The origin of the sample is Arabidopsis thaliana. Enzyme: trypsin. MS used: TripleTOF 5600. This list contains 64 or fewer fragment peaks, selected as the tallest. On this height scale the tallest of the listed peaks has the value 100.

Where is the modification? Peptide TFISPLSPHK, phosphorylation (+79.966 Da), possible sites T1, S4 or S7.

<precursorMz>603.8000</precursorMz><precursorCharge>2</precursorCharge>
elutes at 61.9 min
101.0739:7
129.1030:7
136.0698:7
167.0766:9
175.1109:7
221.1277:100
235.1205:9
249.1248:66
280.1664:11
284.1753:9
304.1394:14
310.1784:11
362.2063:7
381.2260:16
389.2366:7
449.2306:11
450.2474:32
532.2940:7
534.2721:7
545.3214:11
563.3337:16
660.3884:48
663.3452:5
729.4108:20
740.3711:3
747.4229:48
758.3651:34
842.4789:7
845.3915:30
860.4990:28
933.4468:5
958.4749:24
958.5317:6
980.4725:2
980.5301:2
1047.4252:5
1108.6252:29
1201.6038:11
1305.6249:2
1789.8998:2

S7 is the site: TFISPLS[+79.9663]PHK. Agreement with b4 at 449.2306 and y6 at 758.3651 is found for S7 but not for S4. The signal assigned to b2 at 249.1248, y6 at 758.3651 and y7 at 845.3915 is compatible with S7 and not with T1.

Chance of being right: 0.99
Peak labels: a2 = 221.1277 | b2 = 249.1248 | y7-H3PO4 = 747.4229 | y6-H3PO4 = 660.3884 | y6 = 758.3651 | y4-H3PO4 = 450.2474 | y7 = 845.3915 | y8-H3PO4 = 860.4990 | y8 = 958.4749 | y5-H3PO4 = 563.3337 | y3 = 381.2260 | b4 = 449.2306 | y2 = 284.1753 | internal PH = 235.1205 | y1-H2O = 129.1030 | b3 = 362.2063